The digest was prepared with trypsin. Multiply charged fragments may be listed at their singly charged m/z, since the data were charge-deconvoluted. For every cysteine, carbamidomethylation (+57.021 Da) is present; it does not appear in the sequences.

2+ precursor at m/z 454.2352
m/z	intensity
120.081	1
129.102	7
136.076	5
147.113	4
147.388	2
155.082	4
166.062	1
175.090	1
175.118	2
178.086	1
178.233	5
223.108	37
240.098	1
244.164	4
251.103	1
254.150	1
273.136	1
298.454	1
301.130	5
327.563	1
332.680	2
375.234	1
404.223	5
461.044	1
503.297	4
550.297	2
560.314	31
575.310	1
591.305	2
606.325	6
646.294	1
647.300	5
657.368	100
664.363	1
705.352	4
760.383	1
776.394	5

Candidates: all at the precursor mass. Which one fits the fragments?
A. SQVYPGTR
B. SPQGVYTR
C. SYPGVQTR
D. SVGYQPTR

Best fit: C
Matches (b and y ions) = 1 for A, 1 for B, 6 for C and 2 for D.

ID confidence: 98%
Ion assignments: 657.368 = y6, 223.108 = a2, 560.314 = y5, 404.223 = y3, 136.076 = Imm-Y, 503.297 = y4, 155.082 = PG internal, 175.118 = y1, 251.103 = b2, 254.150 = PGV internal